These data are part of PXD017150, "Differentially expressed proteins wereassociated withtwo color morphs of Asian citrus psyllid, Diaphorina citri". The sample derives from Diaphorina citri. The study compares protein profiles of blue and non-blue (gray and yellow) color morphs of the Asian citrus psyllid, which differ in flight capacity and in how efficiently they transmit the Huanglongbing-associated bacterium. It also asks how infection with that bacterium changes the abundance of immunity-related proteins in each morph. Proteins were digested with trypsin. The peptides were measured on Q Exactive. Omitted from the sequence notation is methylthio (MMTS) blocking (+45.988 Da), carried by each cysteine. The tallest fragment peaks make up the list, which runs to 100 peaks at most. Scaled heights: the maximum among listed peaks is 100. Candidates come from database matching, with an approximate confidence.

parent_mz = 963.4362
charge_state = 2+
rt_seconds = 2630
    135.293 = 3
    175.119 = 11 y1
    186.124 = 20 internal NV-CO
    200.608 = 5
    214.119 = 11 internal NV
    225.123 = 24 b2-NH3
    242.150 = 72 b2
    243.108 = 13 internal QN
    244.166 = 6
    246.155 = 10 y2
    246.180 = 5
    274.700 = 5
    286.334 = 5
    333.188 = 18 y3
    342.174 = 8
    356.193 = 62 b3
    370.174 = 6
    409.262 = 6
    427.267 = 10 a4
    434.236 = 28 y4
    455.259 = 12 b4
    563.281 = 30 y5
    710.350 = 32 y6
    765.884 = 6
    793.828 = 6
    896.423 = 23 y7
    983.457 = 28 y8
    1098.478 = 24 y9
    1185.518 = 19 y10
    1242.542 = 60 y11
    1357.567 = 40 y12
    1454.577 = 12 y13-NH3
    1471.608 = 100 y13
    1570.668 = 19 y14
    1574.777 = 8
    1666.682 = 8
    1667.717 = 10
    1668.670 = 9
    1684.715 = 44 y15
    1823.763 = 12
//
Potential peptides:
  LQNVNDGSDSWFETSAR (0.50)
  IQNVNDGSDSWFETSAR (0.50)